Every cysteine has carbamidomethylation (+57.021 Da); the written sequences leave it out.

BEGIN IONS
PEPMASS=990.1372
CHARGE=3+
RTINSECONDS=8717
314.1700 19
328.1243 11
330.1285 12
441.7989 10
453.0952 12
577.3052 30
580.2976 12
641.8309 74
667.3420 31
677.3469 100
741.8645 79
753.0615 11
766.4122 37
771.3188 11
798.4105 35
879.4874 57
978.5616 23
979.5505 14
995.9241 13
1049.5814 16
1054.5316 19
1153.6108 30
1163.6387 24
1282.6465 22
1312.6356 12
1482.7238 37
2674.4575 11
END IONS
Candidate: ISYYDELCTSMAEELNAVIVSIEYR
Match confidence: 90%
Not ruled out: none in contention
Modified residues: only the fixed ones; Formula: C130H202N30O45S2; Calculated mass: 2967.3882 Da; Mass error: +0.5 ppm; Backbone bonds with an ion: 8 of 24; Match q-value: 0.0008; From protein: Neutral cholesterol ester hydrolase 1 (Nceh1, G3H6H1); Observed mass: 2967.390 Da
Peak identities: 879.4874 is y7; 766.4122 is y6; 667.3420 is y5; 1163.6387 is y10; 978.5616 is y8; 1049.5814 is y9; 580.2976 is y4; 330.1285 is AEE internal; 771.3188 is b6

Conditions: Taxonomy: Cricetulus griseus. Conditions of this sample: strain: CHO-K1 (monoclonal antibody producing); material: cells; medium: SFM-II; treatment: 37 °C (no shift). Proteolytic enzyme: trypsin. These are HCD spectra acquired on Orbitrap Eclipse.